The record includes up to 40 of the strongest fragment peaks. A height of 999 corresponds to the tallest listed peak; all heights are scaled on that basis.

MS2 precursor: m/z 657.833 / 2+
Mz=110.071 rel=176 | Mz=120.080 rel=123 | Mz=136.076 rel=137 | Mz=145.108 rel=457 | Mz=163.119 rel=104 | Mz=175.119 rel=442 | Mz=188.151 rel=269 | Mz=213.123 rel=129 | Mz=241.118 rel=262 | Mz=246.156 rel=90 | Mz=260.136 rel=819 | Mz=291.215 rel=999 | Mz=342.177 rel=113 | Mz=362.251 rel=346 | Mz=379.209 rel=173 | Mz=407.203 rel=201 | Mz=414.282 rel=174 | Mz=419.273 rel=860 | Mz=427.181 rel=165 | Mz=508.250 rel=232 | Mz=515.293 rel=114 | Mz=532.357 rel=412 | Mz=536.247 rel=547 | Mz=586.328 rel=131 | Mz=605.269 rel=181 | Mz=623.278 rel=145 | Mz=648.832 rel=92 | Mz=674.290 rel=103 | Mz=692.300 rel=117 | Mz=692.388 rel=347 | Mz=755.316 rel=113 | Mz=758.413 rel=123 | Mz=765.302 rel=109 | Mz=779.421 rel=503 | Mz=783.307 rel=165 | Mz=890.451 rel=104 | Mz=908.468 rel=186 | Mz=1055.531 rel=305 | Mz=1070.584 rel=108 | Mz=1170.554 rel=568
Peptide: (itraq4)-DFESC(cam)LGAK(itraq4) - 99%
Bond coverage: 8 of 8
Residues whose order the peaks leave open: none
Assigned peaks:
291.215 → y(1)
419.273 → y(3)
260.136 → b(1)
536.247 → b(3)
779.421 → y(6)
145.108 → intact tag
532.357 → y(4)
692.388 → y(5)
362.251 → y(2)
1055.531 → y(8)
508.250 → a(3)
407.203 → b(2)
908.468 → y(7)
605.269 → b(4)-H2O
379.209 → a(2)
783.307 → b(5)
623.278 → b(4)
120.080 → F immonium
755.316 → a(5)
765.302 → b(5)-H2O
890.451 → y(7)-H2O
648.832 → parent-H2O++

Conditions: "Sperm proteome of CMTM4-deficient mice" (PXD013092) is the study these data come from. The biological material was derived from Mus musculus. Recorded for this sample: material: sperm; itraq mix: Cmtm4 knockout and wild type. Digestion protease: trypsin. Which instrument? Q Exactive.